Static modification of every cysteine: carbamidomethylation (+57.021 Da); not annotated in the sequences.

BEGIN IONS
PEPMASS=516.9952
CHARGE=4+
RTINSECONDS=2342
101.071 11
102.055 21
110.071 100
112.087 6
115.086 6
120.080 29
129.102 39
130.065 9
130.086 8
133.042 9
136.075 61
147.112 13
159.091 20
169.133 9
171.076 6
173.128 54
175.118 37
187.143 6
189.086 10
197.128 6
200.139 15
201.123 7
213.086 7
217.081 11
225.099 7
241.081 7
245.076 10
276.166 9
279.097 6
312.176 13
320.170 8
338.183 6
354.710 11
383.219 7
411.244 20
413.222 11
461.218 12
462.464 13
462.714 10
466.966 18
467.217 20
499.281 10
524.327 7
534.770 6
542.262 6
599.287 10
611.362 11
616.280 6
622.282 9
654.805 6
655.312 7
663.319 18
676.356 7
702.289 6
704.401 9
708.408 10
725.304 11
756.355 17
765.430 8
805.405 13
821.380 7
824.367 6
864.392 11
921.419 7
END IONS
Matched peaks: y(1) +R 175.118, y(2) +T 276.166, y(3) +H 413.222, y(4) +E 542.262, y(5) +C 702.289, y(8)++ +RPL 534.770, y(9)++ +E 599.287, y(10)++ +Q 663.319, y(11)++ +W 756.355, y(13)++ +SE 864.392, y(14)+++ +H 622.282, y(14)++++ 466.966, b(2) +SI 201.123, b(3) +H 338.183, y(10)-NH3++ 654.805, b(3)-H2O 320.170, a(2) 173.128, Imm-Q 101.071, Imm-E 102.055, Imm-H 110.071, Imm-R-NH3 112.087, Imm-C(cam) 133.042, Imm-W 159.091, y(14)++++ isotope 467.217, y(10)-NH3++ isotope 655.312
Proposed sequence: SIHSEWQERPLCEHTR
Estimated confidence: high
Close rivals: none
Modifications: only the fixed ones
Formula: C87H133N29O28S
Theoretical neutral mass: 2063.9596 Da
Share of listed intensity explained: 48%
Bond coverage: 11 of 15
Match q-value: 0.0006
Neutral mass: 2063.952 Da
Termini: one end was not made by the enzyme
Order not fixed by the main ion series: S1-I2, S4-E5, R9-L11

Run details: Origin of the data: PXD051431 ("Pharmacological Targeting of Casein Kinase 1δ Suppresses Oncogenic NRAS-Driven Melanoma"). This one is from Homo sapiens. Sample conditions: material: cells; treatment: bait: FLAG-S-USP46; extract: tandem affinity purification (anti-FLAG then S-protein). Cleaved with trypsin. Run on Q Exactive, fragmented with HCD.